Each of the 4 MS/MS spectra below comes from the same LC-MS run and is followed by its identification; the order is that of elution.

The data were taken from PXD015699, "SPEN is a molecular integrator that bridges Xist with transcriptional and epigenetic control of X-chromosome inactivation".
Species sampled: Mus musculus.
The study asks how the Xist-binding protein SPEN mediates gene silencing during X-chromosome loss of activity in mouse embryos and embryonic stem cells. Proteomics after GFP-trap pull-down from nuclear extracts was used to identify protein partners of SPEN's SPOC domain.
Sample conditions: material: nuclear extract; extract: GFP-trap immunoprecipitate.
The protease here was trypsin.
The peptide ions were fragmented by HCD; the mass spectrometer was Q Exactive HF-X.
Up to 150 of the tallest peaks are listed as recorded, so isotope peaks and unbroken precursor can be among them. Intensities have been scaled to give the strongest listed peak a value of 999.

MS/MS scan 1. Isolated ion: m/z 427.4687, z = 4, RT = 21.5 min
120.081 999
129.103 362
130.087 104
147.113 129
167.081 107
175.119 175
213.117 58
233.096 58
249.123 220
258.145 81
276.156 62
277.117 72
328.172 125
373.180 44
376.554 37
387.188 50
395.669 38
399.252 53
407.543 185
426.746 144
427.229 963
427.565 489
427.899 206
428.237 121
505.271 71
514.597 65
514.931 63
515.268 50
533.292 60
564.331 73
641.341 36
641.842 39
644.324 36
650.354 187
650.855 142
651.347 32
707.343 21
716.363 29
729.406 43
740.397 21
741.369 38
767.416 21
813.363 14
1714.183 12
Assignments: immonium F (120.08), y1-H2O (129.10), y1-NH3 (130.09), y1 (147.11), a2 (249.12), y2-H2O (258.15), y2 (276.16), b2 (277.12), y9 3+ (376.55), y3-H2O (387.19), y4 (533.29), y9 2+ (564.33), y11-H2O 2+ (641.34), y11-NH3 2+ (641.84), y11 2+ (650.35), y11 2+ 13C (650.86), b12-H2O 2+ (707.34), b12 2+ (716.36), y6 (729.41)
Proposed sequence: FEMGDNRKPVKEEK
How sure: secure, 99%
Other contenders: none
Formula: C73H119N21O24S
Monoisotopic mass: 1705.8458 Da
Explained intensity: 46%
Bonds covered: 7 of 13
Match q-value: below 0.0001
From protein: Cyclin-dependent kinase 11B (Cdk11b, P24788)
Species: Mus musculus
Precursor neutral mass: 1705.846 Da

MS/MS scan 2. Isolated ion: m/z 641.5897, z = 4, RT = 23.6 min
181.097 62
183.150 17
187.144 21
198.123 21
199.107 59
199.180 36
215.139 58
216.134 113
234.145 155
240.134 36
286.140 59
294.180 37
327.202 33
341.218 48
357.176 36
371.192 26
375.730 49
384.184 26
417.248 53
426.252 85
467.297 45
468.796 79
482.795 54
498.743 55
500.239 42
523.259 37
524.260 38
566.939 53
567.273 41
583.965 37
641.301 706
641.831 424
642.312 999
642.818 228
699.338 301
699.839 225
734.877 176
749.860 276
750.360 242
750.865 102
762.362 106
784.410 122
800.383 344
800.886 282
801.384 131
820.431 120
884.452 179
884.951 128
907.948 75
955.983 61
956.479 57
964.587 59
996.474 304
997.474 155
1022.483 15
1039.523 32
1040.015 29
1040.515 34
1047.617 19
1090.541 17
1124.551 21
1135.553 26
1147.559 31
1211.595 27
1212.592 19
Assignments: internal PT-H2O (181.10), internal TL-CO (187.14), internal PT (199.11), internal TL (215.14), y2-H2O (216.13), y2 (234.15), b6 2+ (327.20), b7 2+ (375.73), b8-H2O 2+ (417.25), b8 2+ (426.25), b4-H2O (467.30), b9 2+ (482.80), y10 2+ (498.74), y15 3+ (500.24), y14 2+ (699.34), y14 2+ 13C (699.84), y15 2+ (749.86), y15 2+ 13C (750.36), y15 2+ 13C2 (750.87), y8 (762.36), y16 2+ (800.38), y16 2+ 13C (800.89), y16 2+ 13C2 (801.38), y19 2+ (955.98), y19 2+ 13C (956.48), b9 (964.59), y10 (996.47), y10 13C (997.47), b10-H2O (1047.62), y12 (1211.60), y12 13C (1212.59)
Proposed sequence: KVKEPAPTLTTGESKPHSGPGTESK
How sure: probable, 90%
Other contenders: none
Formula: C110H183N31O39
Monoisotopic mass: 2562.3289 Da
Explained intensity: 47%
Bonds covered: 10 of 24
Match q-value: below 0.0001
From protein: Ankyrin repeat domain-containing protein 11 (Ankrd11, E9Q4F7)
Species: Mus musculus
Precursor neutral mass: 2562.330 Da

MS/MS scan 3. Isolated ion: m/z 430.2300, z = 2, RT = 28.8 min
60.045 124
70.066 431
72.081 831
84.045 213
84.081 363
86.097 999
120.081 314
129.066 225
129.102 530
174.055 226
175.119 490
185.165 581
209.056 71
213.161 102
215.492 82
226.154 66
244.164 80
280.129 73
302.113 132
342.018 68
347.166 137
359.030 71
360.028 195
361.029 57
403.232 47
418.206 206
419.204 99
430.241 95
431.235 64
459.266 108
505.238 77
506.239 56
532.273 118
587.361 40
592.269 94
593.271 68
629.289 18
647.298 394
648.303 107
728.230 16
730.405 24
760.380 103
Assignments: immonium V (72.08), immonium E-H2O (84.05), immonium L/I (86.10), y1 (175.12), a2 (185.17), b2 (213.16), y3 (403.23), y4 (532.27), y5-H2O (629.29), y5 (647.30), y5 13C (648.30), y6 (760.38)
Proposed sequence: VLDEVER
How sure: secure, 99%
Other contenders: none
Formula: C36H62N10O14
Monoisotopic mass: 858.4447 Da
Explained intensity: 49%
Bonds covered: 5 of 6
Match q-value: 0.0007
From protein: DENN domain-containing protein 2B (Dennd2b, Q924W7)
Species: Mus musculus
Precursor neutral mass: 858.445 Da

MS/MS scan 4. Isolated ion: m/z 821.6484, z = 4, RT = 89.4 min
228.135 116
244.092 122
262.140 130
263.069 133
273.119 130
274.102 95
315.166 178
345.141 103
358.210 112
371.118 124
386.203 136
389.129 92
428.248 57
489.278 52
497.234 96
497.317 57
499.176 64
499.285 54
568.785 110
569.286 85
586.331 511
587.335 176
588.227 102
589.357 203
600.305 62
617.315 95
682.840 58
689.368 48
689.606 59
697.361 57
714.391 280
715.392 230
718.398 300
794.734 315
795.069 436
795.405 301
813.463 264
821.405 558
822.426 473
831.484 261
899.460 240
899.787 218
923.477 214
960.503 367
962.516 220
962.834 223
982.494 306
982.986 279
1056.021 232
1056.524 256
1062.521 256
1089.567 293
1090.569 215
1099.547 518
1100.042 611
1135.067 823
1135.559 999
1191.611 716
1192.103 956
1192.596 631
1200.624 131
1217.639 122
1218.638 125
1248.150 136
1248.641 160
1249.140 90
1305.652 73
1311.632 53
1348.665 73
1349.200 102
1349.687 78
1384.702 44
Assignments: internal NI (228.14), internal DQ (244.09), y2 (262.14), internal ASN (273.12), b3 (274.10), internal SNI (315.17), internal TDQ (345.14), b4-H2O (371.12), internal ASNI (386.20), b4 (389.13), internal SNIL (428.25), b5-H2O (499.18), y9 2+ (568.79), y9 2+ 13C (569.29), b6 (588.23), y11 2+ (682.84), y21 3+ (794.73), y21 3+ 13C (795.07), y21 3+ 13C2 (795.41), y24 3+ (899.46), y24 3+ 13C (899.79), y17 2+ (982.49), y18 2+ (1056.02), y18 2+ 13C (1056.52), y19 2+ (1099.55), y19 2+ 13C (1100.04), y20 2+ (1135.07), y20 2+ 13C (1135.56), y21 2+ (1191.61), y21 2+ 13C (1192.10), y21 2+ 13C2 (1192.60), y22 2+ (1248.15), y22 2+ 13C (1248.64), y22 2+ 13C2 (1249.14), y24 2+ (1348.67)
Proposed sequence: GDTDQASNILASFGLSARDLDELSRYPEDK
How sure: probable, 90%
Other contenders: none
Formula: C139H219N39O53
Monoisotopic mass: 3282.5640 Da
Explained intensity: 59%
Bonds covered: 12 of 29
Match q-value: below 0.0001
Precursor neutral mass: 3282.564 Da